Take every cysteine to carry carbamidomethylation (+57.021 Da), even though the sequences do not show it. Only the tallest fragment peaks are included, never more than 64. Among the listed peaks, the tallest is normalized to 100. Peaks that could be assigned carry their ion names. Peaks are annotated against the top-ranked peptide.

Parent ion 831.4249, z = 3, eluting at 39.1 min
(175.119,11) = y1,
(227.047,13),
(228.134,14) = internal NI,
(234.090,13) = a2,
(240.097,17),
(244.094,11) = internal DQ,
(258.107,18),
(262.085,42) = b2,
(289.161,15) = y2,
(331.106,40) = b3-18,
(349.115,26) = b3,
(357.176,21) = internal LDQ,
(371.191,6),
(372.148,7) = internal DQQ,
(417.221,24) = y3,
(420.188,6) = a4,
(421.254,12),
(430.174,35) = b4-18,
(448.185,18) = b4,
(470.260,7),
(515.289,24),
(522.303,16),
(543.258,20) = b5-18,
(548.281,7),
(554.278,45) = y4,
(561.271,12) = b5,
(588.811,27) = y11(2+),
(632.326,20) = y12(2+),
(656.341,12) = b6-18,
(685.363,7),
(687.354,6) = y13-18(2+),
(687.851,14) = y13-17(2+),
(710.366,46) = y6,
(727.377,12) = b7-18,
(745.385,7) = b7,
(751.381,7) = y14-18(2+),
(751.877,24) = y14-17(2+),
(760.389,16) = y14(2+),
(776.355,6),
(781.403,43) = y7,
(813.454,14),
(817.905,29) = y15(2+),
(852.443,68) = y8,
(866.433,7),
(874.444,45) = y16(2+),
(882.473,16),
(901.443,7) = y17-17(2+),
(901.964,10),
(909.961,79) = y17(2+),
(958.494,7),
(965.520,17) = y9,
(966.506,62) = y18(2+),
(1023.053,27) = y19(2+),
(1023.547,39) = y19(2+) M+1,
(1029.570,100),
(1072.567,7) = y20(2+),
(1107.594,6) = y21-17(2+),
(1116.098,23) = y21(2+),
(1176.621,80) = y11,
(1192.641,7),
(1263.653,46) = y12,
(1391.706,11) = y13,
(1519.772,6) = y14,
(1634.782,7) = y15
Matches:
1) TCSVLLALDQQSPNIAAGVHQNR: confident, 99%
Modifications: only the fixed ones
Formula: C104H174N34O35S
Calculated mass: 2491.2602 Da
Mass error: -2.9 ppm
Matched intensity: 80%
Bonds covered: 19 of 22
Protein match: S-adenosylmethionine synthase (NEZAVI_LOCUS13976, A0A9P0HPT2)
Position in protein: 111-133
Protein's organism: Nezara viridula
Order taken from the database: T1-C2, P13-N14, G18-V19

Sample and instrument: The sample is from Nezara viridula. Sample details: material: salivary glands; sex and stage: mature female; extract: soluble protein extract, trypsin digest. The peptides result from digestion with trypsin. Measured on Q Exactive Plus.